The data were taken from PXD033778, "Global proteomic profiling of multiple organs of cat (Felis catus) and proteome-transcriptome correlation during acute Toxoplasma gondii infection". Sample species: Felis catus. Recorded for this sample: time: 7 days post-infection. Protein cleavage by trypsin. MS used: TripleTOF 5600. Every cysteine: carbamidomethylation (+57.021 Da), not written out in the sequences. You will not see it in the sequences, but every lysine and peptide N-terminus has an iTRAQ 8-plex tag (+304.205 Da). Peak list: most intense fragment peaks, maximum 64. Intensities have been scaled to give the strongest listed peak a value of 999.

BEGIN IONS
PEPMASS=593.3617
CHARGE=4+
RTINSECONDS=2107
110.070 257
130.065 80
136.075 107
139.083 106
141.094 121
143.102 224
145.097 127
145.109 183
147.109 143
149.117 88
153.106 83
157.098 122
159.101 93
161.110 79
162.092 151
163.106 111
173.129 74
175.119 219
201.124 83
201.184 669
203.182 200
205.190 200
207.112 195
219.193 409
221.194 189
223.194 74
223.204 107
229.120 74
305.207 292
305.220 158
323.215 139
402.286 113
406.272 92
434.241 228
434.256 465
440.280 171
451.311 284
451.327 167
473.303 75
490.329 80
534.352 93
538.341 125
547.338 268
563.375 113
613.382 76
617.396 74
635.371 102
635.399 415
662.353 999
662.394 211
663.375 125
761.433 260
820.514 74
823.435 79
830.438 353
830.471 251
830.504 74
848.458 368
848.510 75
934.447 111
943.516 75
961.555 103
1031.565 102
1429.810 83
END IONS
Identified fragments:
451.311 → y1
538.341 → y2
635.399 → y3
534.352 → y4 2+
613.382 → y6 2+
434.256 → b1
547.338 → b2
662.353 → b3
761.433 → b4
848.458 → b5
961.555 → b6
617.396 → y3-H2O
830.471 → b5-H2O
943.516 → b6-H2O
Suggested sequence: ELDVSLALTGKPSK, probability 0.99
Molecular formula: C85[13C]21H184N25[15N]3O31 | Monoisotopic mass: 2369.4298 Da | Precursor error: -5.1 ppm | Matched intensity: 34% | Cleavages seen: 11 of 13 | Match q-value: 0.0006 | Protein match: WDFY family member 4 (WDFY4, A0ABI7WFY8) | Position in protein: 3140-3153 | Species: Felis catus